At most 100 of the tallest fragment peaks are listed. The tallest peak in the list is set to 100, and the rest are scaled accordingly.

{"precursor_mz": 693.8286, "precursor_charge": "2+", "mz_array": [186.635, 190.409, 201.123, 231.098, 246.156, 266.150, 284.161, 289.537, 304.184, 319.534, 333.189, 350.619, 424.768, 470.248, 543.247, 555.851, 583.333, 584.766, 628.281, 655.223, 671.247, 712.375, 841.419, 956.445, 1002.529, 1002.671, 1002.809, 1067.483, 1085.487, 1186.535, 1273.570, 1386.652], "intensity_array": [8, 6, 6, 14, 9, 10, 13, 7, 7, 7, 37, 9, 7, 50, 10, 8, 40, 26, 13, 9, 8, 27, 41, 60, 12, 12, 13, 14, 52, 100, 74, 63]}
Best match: LSTEDEEIHSAR
How sure: very strong, 99%
Precursor error: +0.3 ppm | Bonds covered: 10 of 11 | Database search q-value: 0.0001 | Protein: Centromere-binding protein 1 (CBF1, P17106)
Explained peaks: 246.156: y2, 333.189: y3, 470.248: y4, 583.333: y5, 712.375: y6, 841.419: y7, 956.445: y8, 1085.487: y9, 543.247: y9++, 1186.535: y10, 1273.570: y11, 201.123: b2, 1067.483: y9-H2O, 584.766: y10-H2O++, 628.281: y11-H2O++, 284.161: b3-H2O, 1386.652: parent, 231.098: internal TE

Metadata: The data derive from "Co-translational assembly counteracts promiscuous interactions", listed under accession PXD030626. The sample was taken from Saccharomyces cerevisiae. Conditions of this sample: material: affinity pull-down eluate. The digesting enzyme was trypsin. Acquisition instrument: Orbitrap Fusion Lumos. Multiply charged fragments may be listed at their singly charged m/z, since the data were charge-deconvoluted.